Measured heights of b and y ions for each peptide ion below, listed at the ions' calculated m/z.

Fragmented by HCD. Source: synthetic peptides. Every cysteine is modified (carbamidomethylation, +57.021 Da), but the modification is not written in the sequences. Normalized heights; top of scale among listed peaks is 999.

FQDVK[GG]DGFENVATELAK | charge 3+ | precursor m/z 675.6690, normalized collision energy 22
• [147.113] 70 y1
• [218.150] 50 y2
• [276.134] 360 b2
• [331.234] 40 y3
• [391.161] 130 b3
• [423.240] 30 y8^2
• [460.277] 50 y4
• [487.761] 60 y9^2
• [490.230] 170 b4
• [526.246] 120 b8^2
• [561.324] 200 y5
• [589.806] 20 y11^2
• [590.767] 110 b9^2
• [632.361] 999 y6
• [647.320] 50 y12^2
• [647.789] 190 b10^2
• [697.323] 320 b11^2
• [731.430] 200 y7
• [732.367] 60 b5
• [732.841] 50 b12^2
• [768.389] 240 y13^2
• [783.365] 20 b13^2
• [817.923] 100 y14^2
• [845.473] 320 y8
• [847.394] 70 b6
• [875.436] 729 y15^2
• [904.416] 90 b7
• [939.466] 50 y16^2
• [974.515] 160 y9
• [1051.484] 70 b8
• [1178.605] 30 y11
• [1180.527] 60 b9
• [1293.632] 30 y12
• [1294.570] 30 b10

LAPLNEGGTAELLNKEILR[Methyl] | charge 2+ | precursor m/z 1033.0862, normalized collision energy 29
• [189.135] 40 y1
• [282.181] 30 b3
• [395.265] 10 b4
• [509.308] 10 b5
• [544.345] 30 y4
• [638.351] 30 b6
• [672.440] 10 y5
• [778.936] 10 y14^2
• [786.483] 50 y6
• [835.957] 100 y15^2
• [892.499] 20 y16^2
• [899.567] 40 y7
• [924.479] 10 b10
• [941.026] 999 y17^2
• [976.544] 80 y18^2
• [1012.651] 50 y8
• [1141.694] 80 y9
• [1212.731] 70 y10
• [1313.779] 20 y11
• [1370.800] 50 y12
• [1427.822] 140 y13
• [1556.864] 40 y14
• [1670.907] 60 y15

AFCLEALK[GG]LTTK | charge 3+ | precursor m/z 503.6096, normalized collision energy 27
• [147.113] 110 y1
• [219.113] 300 b2
• [248.160] 180 y2
• [349.208] 240 y3
• [352.719] 60 y5^2
• [379.143] 180 b3
• [409.261] 140 y6^2
• [444.779] 110 y7^2
• [462.292] 400 y4
• [492.228] 40 b4
• [509.301] 60 y8^2
• [565.843] 190 y9^2
• [621.270] 110 b5
• [645.858] 999 y10^2
• [692.307] 150 b6
• [704.430] 569 y5
• [719.392] 200 y11^2
• [805.391] 60 b7
• [817.514] 260 y6
• [888.551] 360 y7
• [1017.594] 490 y8
• [1130.678] 70 y9